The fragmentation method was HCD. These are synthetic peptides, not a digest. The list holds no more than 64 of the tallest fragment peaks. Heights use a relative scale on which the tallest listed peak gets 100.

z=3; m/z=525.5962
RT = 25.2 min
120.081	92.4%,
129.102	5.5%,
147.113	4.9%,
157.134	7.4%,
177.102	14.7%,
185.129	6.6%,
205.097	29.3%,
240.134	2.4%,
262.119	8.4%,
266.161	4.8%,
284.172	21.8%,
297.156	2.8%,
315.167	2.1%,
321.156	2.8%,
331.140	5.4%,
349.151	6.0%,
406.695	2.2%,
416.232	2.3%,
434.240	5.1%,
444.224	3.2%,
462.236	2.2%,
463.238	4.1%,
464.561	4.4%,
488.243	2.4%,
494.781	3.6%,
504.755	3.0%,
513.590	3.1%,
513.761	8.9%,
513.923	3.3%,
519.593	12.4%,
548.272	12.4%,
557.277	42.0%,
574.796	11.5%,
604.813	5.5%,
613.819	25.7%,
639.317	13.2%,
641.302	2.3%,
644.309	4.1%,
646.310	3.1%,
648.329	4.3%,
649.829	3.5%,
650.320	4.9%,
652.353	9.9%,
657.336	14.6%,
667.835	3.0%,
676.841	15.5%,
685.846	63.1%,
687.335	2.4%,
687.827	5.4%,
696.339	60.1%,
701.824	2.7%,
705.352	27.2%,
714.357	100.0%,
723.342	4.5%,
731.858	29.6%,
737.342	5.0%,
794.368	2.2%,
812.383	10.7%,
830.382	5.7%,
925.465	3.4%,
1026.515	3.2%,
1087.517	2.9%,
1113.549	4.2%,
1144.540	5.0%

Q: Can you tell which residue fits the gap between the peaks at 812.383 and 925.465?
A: Peak-to-peak difference 113.082; matches leucine or isoleucine (L/I), residue mass 113.084.

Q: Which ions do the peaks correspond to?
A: 147.113: y1, 284.172: y2, 652.353: y5, 812.383: y6, 406.695: y6^2+, 925.465: y7, 463.238: y7^2+, 1026.515: y8, 513.761: y8^2+, 1113.549: y9, 557.277: y9^2+, 613.819: y10^2+, 657.336: y11^2+, 685.846: y12^2+, 714.357: y13^2+, 205.097: b2, 262.119: b3, 349.151: b4, 462.236: b5, 650.320: b7, 646.310: b12^2+, 129.102: y1-H2O, 266.161: y2-H2O, 794.368: y6-H2O, 504.755: y8-H2O^2+, 548.272: y9-H2O^2+, 604.813: y10-H2O^2+, 648.329: y11-H2O^2+, 676.841: y12-H2O^2+, 705.352: y13-H2O^2+, 331.140: b4-H2O, 444.224: b5-H2O, 177.102: a2, 321.156: a4, 434.240: a5, 519.593: precursor-H2O^3+, 315.167: int(GGSL), 120.081: imm(F)

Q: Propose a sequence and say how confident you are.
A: FGGSLSTIC(cam)PRDHK - confident, 99%